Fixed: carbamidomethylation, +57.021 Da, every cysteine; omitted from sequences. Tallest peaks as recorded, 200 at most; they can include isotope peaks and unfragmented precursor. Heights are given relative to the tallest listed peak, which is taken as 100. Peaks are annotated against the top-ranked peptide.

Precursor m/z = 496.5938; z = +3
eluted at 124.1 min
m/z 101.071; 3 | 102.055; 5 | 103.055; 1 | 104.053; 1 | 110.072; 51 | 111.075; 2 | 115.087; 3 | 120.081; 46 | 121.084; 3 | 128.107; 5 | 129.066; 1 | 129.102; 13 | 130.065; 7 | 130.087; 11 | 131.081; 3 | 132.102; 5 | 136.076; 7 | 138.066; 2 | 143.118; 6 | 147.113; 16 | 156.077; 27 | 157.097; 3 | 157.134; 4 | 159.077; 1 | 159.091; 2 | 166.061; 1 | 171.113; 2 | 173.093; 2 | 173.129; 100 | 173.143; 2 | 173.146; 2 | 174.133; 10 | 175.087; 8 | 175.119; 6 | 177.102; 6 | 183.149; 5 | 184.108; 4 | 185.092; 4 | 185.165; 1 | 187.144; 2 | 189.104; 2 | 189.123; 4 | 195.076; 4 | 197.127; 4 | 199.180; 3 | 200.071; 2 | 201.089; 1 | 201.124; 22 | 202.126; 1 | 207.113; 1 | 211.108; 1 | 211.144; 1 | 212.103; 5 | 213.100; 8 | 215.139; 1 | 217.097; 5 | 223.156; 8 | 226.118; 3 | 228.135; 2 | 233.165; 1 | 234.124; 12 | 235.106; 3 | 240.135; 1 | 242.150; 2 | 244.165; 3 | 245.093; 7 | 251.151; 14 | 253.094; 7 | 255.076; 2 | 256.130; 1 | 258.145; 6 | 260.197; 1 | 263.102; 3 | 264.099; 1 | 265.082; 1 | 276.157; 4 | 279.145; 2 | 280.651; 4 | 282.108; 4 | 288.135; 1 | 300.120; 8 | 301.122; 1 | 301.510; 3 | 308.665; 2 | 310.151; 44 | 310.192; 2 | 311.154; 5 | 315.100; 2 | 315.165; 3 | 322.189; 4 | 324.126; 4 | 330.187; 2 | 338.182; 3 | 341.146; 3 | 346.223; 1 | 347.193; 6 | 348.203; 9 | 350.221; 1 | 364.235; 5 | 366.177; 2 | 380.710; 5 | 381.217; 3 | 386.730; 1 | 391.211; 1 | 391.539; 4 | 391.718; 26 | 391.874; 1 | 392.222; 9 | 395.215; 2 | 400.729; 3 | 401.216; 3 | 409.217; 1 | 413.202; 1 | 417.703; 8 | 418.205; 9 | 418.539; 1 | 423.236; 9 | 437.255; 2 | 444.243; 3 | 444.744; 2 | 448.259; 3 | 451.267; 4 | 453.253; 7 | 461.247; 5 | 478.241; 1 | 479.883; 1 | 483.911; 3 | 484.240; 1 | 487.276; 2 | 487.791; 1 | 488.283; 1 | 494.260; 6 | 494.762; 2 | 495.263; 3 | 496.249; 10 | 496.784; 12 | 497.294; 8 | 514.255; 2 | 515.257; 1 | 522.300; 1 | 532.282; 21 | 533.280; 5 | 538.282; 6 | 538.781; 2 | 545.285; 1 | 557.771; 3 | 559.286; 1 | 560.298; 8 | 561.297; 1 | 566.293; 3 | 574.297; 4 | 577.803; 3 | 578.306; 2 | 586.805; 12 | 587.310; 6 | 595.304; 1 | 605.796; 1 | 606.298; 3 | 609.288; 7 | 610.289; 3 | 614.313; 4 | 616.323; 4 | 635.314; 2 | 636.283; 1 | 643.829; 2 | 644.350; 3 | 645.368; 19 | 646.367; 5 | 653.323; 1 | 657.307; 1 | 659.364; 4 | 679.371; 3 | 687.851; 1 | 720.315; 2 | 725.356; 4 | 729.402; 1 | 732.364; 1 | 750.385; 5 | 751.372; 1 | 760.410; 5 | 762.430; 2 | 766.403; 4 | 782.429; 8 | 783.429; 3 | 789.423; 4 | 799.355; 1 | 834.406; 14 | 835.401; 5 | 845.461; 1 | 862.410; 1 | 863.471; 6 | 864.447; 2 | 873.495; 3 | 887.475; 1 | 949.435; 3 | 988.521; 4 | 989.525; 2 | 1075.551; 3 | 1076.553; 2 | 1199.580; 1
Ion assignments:
mz,ion
120.081,imm. F
121.084,imm. F M+1
173.129,a2
174.133,a2 M+1
175.119,y1
201.124,b2
202.126,b2 M+1
322.189,y2
380.710,y6++
391.539,y10+++
391.874,y10+++ M+1
413.202,b4
437.255,y7++
538.282,y9++
538.781,y9++ M+1
577.803,y10-H2O++
578.306,y10-H2O++ M+1
586.805,y10++
587.310,y10++ M+1
635.314,y11-H2O++
760.410,y6
873.495,y7
988.521,y8
989.525,y8 M+1
1075.551,y9
1076.553,y9 M+1
Top hit: LSDPSDLPRNAFR, 0.99
Modifications: none; Molecular formula: C64H102N20O21; Calculated monoisotopic mass: 1486.7528 Da

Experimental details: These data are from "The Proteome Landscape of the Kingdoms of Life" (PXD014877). Sample conditions: organism: Gallus gallus; fraction: high-pH fraction 7. The protease used was trypsin. Instrument and fragmentation method: Q Exactive, HCD.